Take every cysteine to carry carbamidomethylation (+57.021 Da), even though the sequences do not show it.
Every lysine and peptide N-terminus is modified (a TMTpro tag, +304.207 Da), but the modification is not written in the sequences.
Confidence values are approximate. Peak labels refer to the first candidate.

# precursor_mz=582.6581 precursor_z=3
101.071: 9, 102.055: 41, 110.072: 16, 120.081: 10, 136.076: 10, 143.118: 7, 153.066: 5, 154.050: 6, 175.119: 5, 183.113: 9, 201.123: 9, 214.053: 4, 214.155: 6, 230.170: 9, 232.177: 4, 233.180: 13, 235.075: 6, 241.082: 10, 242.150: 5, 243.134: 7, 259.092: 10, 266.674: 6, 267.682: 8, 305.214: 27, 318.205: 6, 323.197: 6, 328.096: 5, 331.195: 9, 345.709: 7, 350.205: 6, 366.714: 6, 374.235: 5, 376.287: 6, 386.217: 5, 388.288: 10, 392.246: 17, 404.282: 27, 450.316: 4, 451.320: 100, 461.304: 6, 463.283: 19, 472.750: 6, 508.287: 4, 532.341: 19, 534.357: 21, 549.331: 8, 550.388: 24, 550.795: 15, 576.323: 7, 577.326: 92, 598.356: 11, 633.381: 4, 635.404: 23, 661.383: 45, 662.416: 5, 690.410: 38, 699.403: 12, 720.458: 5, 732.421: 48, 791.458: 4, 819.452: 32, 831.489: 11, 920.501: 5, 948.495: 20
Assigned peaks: y(1) 451.320 | y(2) 598.356 | y(3) 699.403 | y(3)++ 350.205 | b(1) 392.246 | b(2) 463.283 | b(3) 577.326 | b(4) 690.410 | b(5) 819.452 | b(6) 948.495 | y(2)-CH4SO 534.357 | y(3)-CH4SO 635.404 | y(3)-CH4SO++ 318.205 | y(7)-H2O++ 576.323 | a(3) 549.331 | a(4) 662.416 | a(5) 791.458 | a(6) 920.501 | imm E 102.055 | cleaved tag 305.214
Match: SANLEEVTM(+15.99)K
Certainty: 0.99
Alternative assignments: none close
Elemental formula: C62[13C]14H130N14[15N]4O25S | Theoretical neutral mass: 1744.9526 Da | Share of listed intensity explained: 52% | Backbone bonds with an ion: 9 of 9 | Protein: Protein DEK (DEK, P35659) | Protein positions: 335-344 | Organism: Homo sapiens | Neutral mass: 1744.952 Da | Order taken from the database: none

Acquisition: Source species: Homo sapiens. HEK293 cells treated, heat-challenged (IMPRINTS-CETSA), soluble proteins digested, TMT16-labelled, pooled and fractionated offline; fractions analysed by LC-MS/MS on a Q Exactive. Sample conditions: strain: HEK293; material: cells; fraction: 8. Digestion was done with trypsin. The peptide ions were fragmented by HCD; the mass spectrometer was Q Exactive.